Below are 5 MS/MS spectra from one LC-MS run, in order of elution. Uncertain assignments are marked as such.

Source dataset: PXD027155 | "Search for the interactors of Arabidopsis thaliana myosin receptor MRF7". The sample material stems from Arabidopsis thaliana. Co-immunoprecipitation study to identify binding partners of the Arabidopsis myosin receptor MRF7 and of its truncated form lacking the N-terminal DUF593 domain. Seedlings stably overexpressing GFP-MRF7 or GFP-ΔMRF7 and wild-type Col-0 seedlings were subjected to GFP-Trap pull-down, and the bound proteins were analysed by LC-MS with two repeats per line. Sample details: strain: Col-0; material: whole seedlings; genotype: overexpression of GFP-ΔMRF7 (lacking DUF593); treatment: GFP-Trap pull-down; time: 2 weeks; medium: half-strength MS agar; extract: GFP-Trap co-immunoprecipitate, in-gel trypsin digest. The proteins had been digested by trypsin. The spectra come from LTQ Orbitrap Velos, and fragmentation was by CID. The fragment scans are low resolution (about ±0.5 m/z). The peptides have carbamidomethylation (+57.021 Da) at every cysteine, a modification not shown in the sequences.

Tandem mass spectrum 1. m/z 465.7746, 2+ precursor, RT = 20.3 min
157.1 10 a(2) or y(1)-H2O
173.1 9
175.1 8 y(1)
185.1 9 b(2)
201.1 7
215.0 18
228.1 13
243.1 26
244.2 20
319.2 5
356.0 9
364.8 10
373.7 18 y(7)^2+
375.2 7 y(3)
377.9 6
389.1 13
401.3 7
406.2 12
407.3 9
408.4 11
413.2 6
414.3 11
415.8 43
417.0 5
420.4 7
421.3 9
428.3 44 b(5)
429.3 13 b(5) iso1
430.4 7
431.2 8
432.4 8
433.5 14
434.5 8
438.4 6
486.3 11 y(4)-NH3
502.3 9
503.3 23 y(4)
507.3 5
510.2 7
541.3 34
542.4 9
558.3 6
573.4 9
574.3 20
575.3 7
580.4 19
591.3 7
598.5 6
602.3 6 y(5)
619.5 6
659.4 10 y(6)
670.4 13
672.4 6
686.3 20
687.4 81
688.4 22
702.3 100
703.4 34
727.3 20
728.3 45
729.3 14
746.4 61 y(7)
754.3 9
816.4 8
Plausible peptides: {"AISGVQTVR": "98%"}
Calculated monoisotopic mass: 929.5294 Da; Residues the ladder does not order: A1-I2, T7-V8

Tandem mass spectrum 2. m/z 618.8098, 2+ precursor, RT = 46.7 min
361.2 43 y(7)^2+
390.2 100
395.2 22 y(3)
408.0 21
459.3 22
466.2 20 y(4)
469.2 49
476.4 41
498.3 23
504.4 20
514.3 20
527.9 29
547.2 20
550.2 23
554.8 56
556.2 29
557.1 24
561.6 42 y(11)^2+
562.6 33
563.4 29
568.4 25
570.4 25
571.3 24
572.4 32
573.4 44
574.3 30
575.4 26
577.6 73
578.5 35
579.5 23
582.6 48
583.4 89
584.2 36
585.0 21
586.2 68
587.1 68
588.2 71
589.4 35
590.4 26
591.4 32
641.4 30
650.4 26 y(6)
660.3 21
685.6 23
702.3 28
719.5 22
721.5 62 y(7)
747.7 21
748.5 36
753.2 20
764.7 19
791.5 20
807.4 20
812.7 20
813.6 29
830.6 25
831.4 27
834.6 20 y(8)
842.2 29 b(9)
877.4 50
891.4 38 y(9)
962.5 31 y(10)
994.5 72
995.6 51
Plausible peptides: {"NCAGIAAIATM[Oxidation]K": "98%"}
Calculated monoisotopic mass: 1235.6002 Da; Residues the ladder does not order: A7-I8, T10-K12

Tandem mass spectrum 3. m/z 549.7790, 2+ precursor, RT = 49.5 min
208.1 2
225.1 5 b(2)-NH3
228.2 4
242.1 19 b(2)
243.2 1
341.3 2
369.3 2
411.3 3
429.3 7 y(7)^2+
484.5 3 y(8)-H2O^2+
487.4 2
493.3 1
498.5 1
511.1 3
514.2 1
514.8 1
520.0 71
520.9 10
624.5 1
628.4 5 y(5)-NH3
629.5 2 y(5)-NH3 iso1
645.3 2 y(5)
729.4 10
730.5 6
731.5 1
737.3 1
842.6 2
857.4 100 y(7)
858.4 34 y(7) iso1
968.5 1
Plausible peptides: {"IQPDFYTSK": "80%"}

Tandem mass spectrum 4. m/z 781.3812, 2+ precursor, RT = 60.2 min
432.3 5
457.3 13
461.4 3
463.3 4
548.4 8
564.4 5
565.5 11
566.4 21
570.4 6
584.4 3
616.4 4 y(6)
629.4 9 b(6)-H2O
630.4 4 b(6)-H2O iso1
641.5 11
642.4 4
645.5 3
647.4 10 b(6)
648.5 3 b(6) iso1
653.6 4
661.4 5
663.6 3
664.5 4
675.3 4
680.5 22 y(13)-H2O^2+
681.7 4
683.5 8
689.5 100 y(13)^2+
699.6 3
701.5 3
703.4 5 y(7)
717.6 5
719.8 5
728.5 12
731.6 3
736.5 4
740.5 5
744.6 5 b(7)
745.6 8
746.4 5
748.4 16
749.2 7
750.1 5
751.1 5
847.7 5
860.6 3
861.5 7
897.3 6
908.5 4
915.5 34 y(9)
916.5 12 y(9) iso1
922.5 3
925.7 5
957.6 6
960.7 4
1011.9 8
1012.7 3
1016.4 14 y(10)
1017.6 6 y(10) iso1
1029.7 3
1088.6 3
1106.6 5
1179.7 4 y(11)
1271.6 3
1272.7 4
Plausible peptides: {"ALPTYTPDSPGDATR": "95%"}
Calculated monoisotopic mass: 1560.7420 Da; Residues the ladder does not order: A1-L2, P3-T4, P10-R15

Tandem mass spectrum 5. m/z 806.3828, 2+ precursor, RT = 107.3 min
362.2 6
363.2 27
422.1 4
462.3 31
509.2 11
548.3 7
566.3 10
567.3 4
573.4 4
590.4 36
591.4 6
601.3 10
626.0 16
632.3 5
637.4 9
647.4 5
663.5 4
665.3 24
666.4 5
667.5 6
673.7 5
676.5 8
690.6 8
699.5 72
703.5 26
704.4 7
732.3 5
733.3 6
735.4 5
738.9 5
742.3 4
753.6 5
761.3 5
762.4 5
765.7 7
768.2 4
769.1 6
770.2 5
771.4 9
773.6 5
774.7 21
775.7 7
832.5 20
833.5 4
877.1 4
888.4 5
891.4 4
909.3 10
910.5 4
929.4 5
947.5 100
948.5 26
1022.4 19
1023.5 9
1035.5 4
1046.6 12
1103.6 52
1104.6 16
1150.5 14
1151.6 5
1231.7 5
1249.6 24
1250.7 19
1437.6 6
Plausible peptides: no reliable match